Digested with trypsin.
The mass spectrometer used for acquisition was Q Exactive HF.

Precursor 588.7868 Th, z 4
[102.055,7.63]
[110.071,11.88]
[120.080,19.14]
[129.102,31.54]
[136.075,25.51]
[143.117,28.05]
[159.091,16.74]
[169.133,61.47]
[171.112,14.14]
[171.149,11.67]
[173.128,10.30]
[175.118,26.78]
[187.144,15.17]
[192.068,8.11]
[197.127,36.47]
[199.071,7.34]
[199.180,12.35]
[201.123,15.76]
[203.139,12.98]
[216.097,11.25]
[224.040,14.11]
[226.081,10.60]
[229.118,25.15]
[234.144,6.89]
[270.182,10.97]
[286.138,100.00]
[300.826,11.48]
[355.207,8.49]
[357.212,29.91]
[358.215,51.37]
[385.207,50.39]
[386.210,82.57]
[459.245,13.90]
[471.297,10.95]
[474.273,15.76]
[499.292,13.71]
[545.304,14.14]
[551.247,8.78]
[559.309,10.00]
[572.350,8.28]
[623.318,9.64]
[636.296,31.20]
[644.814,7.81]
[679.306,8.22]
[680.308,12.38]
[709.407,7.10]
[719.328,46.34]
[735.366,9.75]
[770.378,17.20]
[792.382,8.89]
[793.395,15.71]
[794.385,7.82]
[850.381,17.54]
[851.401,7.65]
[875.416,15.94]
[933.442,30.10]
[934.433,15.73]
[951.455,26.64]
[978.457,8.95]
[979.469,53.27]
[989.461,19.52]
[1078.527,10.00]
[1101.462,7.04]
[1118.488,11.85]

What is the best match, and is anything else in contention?
- KGYATDVDTIGIENGVMEFHR, 99%

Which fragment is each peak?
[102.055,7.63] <imm E>
[110.071,11.88] <imm H>
[120.080,19.14] <imm F>
[129.102,31.54] <unassigned>
[136.075,25.51] <imm Y>
[143.117,28.05] <unassigned>
[159.091,16.74] <unassigned>
[169.133,61.47] <unassigned>
[171.112,14.14] <unassigned>
[171.149,11.67] <unassigned>
[173.128,10.30] <unassigned>
[175.118,26.78] <y1>
[187.144,15.17] <unassigned>
[192.068,8.11] <unassigned>
[197.127,36.47] <unassigned>
[199.071,7.34] <unassigned>
[199.180,12.35] <unassigned>
[201.123,15.76] <unassigned>
[203.139,12.98] <unassigned>
[216.097,11.25] <unassigned>
[224.040,14.11] <unassigned>
[226.081,10.60] <unassigned>
[229.118,25.15] <unassigned>
[234.144,6.89] <unassigned>
[270.182,10.97] <unassigned>
[286.138,100.00] <y4-NH3++>
[300.826,11.48] <unassigned>
[355.207,8.49] <unassigned>
[357.212,29.91] <unassigned>
[358.215,51.37] <unassigned>
[385.207,50.39] <unassigned>
[386.210,82.57] <unassigned>
[459.245,13.90] <y3>
[471.297,10.95] <unassigned>
[474.273,15.76] <unassigned>
[499.292,13.71] <unassigned>
[545.304,14.14] <unassigned>
[551.247,8.78] <y9-NH3++>
[559.309,10.00] <unassigned>
[572.350,8.28] <unassigned>
[623.318,9.64] <unassigned>
[636.296,31.20] <b6>
[644.814,7.81] <y11++>
[679.306,8.22] <unassigned>
[680.308,12.38] <unassigned>
[709.407,7.10] <unassigned>
[719.328,46.34] <y5>
[735.366,9.75] <b7>
[770.378,17.20] <unassigned>
[792.382,8.89] <unassigned>
[793.395,15.71] <unassigned>
[794.385,7.82] <unassigned>
[850.381,17.54] <unassigned>
[851.401,7.65] <unassigned>
[875.416,15.94] <y7>
[933.442,30.10] <unassigned>
[934.433,15.73] <unassigned>
[951.455,26.64] <unassigned>
[978.457,8.95] <unassigned>
[979.469,53.27] <unassigned>
[989.461,19.52] <y8>
[1078.527,10.00] <unassigned>
[1101.462,7.04] <unassigned>
[1118.488,11.85] <unassigned>

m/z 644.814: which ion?
Identity of m/z 644.814: y11++ - the last 11 residues (GIENGVMEFHR), charge 2+.

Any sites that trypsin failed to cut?
1 in total, after K1.

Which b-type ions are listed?
b6 and b7.